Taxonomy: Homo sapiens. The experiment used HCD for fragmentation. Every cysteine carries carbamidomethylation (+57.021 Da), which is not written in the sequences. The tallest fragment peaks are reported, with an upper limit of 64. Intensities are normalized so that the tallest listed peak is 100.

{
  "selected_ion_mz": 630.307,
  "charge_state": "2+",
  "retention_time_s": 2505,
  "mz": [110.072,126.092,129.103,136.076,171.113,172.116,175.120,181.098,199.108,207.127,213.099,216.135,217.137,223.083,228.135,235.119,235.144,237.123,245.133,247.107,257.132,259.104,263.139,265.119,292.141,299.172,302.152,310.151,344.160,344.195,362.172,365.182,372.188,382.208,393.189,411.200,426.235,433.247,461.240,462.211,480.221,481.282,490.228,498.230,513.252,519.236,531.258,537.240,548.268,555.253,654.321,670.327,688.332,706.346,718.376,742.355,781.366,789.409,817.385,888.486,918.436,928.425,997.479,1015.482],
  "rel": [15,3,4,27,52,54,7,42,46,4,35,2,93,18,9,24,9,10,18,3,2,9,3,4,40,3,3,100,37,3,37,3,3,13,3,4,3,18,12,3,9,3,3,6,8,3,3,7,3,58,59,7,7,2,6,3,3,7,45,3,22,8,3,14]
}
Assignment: MLPTYVGSTPHG - 0.99
PTMs: none; Formula: C56H86N14O17S; Theoretical neutral mass: 1258.6016 Da; Explained intensity: 79%; Residues whose order the peaks leave open: M1-L2, H11-G12
Matched peaks: immonium H = 110.072; immonium Y = 136.076; internal PT-28 = 171.113; internal PT-18 = 181.098; internal PT = 199.108; internal PH-28 = 207.127; y2 = 213.099; a2 = 217.137; internal PH = 235.119; internal YV-28 = 235.144; internal TY-28 = 237.123; b2 = 245.133; internal TY-18 = 247.107; internal YV = 263.139; internal TY = 265.119; y3-18 = 292.141; y3 = 310.151; internal PTY-18 = 344.160; internal PTY = 362.172; y4-18 = 393.189; y4 = 411.200; internal PTYV = 461.240; y5-18 = 480.221; y5 = 498.230; y6-18 = 537.240; y6 = 555.253; y7 = 654.321; y8 = 817.385; y9 = 918.436; y10-18 = 997.479; y10 = 1015.482